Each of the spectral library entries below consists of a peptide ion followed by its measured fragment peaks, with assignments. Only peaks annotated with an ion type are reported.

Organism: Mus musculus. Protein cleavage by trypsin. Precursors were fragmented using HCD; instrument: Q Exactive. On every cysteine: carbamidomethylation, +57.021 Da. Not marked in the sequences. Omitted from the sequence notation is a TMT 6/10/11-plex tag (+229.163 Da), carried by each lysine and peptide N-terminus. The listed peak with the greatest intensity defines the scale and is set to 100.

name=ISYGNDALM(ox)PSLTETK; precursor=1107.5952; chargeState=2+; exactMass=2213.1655
MZ 136.076; i 4; annotation immonium Y / MZ 230.171; i 100; annotation whole tag / MZ 315.260; i 18; annotation a1 / MZ 343.255; i 29; annotation b1 / MZ 376.276; i 26; annotation y1 /
MZ 402.291; i 5; annotation a2 / MZ 412.277; i 4; annotation b2-H2O / MZ 430.287; i 20; annotation b2 / MZ 477.324; i 26; annotation y2 / MZ 565.357; i 7; annotation a3 /
MZ 575.336; i 2; annotation b3-H2O / MZ 588.357; i 2; annotation y3-H2O / MZ 593.350; i 9; annotation b3 / MZ 606.368; i 11; annotation y3 / MZ 650.372; i 4; annotation b4 /
MZ 707.414; i 13; annotation y4 / MZ 736.419; i 2; annotation a5 / MZ 764.419; i 4; annotation b5 / MZ 820.498; i 5; annotation y5 / MZ 851.449; i 2; annotation a6 /
MZ 879.443; i 35; annotation b6 / MZ 907.531; i 4; annotation y6 / MZ 950.479; i 15; annotation b7 / MZ 986.575; i 1; annotation y7-H2O / MZ 1004.584; i 23; annotation y7 /
MZ 1035.573; i 2; annotation a8 / MZ 1063.561; i 13; annotation b8 / MZ 1075.590; i 12; annotation parent-CH4SO^2 / MZ 1087.624; i 9; annotation y8-CH4SO / MZ 1146.598; i 6; annotation b9-CH4SO /
MZ 1147.600; i 7; annotation b9-CH4SO isotope / MZ 1200.698; i 2; annotation y9-CH4SO / MZ 1271.739; i 4; annotation y10-CH4SO / MZ 1272.747; i 7; annotation y10-CH4SO isotope
Match probability: 99%

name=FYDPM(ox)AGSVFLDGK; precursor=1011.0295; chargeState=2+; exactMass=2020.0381
MZ 120.081; i 12; annotation immonium F / MZ 136.076; i 6; annotation immonium Y / MZ 229.119; i 2; annotation int LD / MZ 230.170; i 100; annotation whole tag / MZ 349.244; i 26; annotation a1 /
MZ 376.276; i 22; annotation y1 / MZ 377.239; i 33; annotation b1 / MZ 433.298; i 77; annotation y2 / MZ 512.309; i 11; annotation a2 / MZ 540.302; i 14; annotation b2 /
MZ 548.325; i 8; annotation y3 / MZ 627.334; i 5; annotation a3 / MZ 655.329; i 89; annotation b3 / MZ 661.411; i 6; annotation y4 / MZ 808.478; i 8; annotation y5 /
MZ 835.421; i 3; annotation b5-CH4SO / MZ 907.547; i 4; annotation y6 / MZ 979.027; i 7; annotation parent-CH4SO^2 / MZ 979.528; i 9; annotation parent-CH4SO^2 isotope / MZ 1051.603; i 4; annotation y8 /
MZ 1122.636; i 4; annotation y9 / MZ 1302.727; i 15; annotation y11-CH4SO
Match probability: 99%

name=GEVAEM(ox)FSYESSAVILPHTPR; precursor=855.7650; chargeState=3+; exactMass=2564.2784
MZ 110.072; i 16; annotation immonium H / MZ 120.081; i 69; annotation immonium F / MZ 136.076; i 100; annotation immonium Y / MZ 175.119; i 15; annotation y1 / MZ 183.149; i 7; annotation int LP-CO /
MZ 211.144; i 7; annotation int LP / MZ 223.108; i 25; annotation int SY-CO / MZ 230.170; i 60; annotation whole tag / MZ 235.119; i 46; annotation int PH / MZ 246.637; i 8; annotation y4-H2O^2 /
MZ 251.102; i 15; annotation int SY / MZ 255.145; i 7; annotation y2-NH3 / MZ 255.643; i 7; annotation y4^2 / MZ 259.075; i 15; annotation int EM(ox)-H2O / MZ 265.118; i 9; annotation int YE-CO /
MZ 272.172; i 26; annotation y2 / MZ 277.085; i 25; annotation int EM(ox) / MZ 293.113; i 19; annotation int YE / MZ 295.110; i 8; annotation int M(ox)F / MZ 304.169; i 7; annotation y5^2 /
MZ 330.112; i 7; annotation int AEM(ox)-H2O / MZ 336.166; i 12; annotation int PHT / MZ 348.122; i 12; annotation int AEM(ox) / MZ 373.219; i 13; annotation y3 / MZ 380.143; i 7; annotation int SYE /
MZ 416.234; i 31; annotation b2 / MZ 487.307; i 12; annotation a3 / MZ 515.303; i 52; annotation b3 / MZ 586.340; i 74; annotation b4 / MZ 589.320; i 7; annotation y5-H2O /
MZ 607.331; i 89; annotation y5 / MZ 687.387; i 10; annotation a5 / MZ 715.382; i 83; annotation b5 / MZ 720.414; i 27; annotation y6 / MZ 798.418; i 18; annotation b6-CH4SO /
MZ 833.499; i 32; annotation y7 / MZ 862.417; i 55; annotation b6 / MZ 932.566; i 21; annotation y8 / MZ 945.488; i 9; annotation b7-CH4SO / MZ 1003.605; i 11; annotation y9 /
MZ 1009.485; i 17; annotation b7 / MZ 1078.503; i 16; annotation b8-H2O / MZ 1090.638; i 8; annotation y10 / MZ 1096.514; i 11; annotation b8 / MZ 1177.675; i 12; annotation y11
Match probability: 99%

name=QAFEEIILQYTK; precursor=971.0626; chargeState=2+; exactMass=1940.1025
MZ 120.081; i 18; annotation immonium F / MZ 136.076; i 5; annotation immonium Y / MZ 230.170; i 100; annotation whole tag / MZ 277.118; i 6; annotation int FE / MZ 330.235; i 21; annotation a1 /
MZ 358.229; i 62; annotation b1 / MZ 376.276; i 31; annotation y1 / MZ 429.265; i 33; annotation b2 / MZ 477.324; i 25; annotation y2 / MZ 576.335; i 17; annotation b3 /
MZ 640.385; i 20; annotation y3 / MZ 677.383; i 5; annotation a4 / MZ 705.377; i 22; annotation b4 / MZ 751.420; i 5; annotation y4-NH3 / MZ 768.444; i 6; annotation y4 /
MZ 834.423; i 36; annotation b5 / MZ 881.528; i 22; annotation y5 / MZ 947.506; i 29; annotation b6 / MZ 1060.587; i 18; annotation b7
Match probability: 99%

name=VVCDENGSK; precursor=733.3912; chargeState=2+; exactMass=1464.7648
MZ 230.170; i 100; annotation whole tag / MZ 301.244; i 32; annotation a1 / MZ 329.239; i 49; annotation b1 / MZ 376.276; i 16; annotation y1 / MZ 400.313; i 2; annotation a2 /
MZ 428.308; i 15; annotation b2 / MZ 463.308; i 7; annotation y2 / MZ 520.330; i 13; annotation y3 / MZ 560.343; i 3; annotation a3 / MZ 588.339; i 4; annotation b3 /
MZ 617.347; i 4; annotation y4-NH3 / MZ 634.373; i 13; annotation y4 / MZ 703.365; i 25; annotation b4 / MZ 724.878; i 5; annotation parent-NH3^2 / MZ 745.404; i 4; annotation y5-H2O /
MZ 763.416; i 16; annotation y5 / MZ 804.409; i 1; annotation a5 / MZ 832.409; i 4; annotation b5 / MZ 861.412; i 1; annotation y6-NH3 / MZ 878.440; i 5; annotation y6 /
MZ 946.448; i 1; annotation b6 / MZ 1003.471; i 1; annotation b7 / MZ 1038.476; i 8; annotation y7 / MZ 1090.501; i 1; annotation b8 / MZ 1091.501; i 1; annotation b8 isotope /
MZ 1137.546; i 8; annotation y8
Match probability: 99%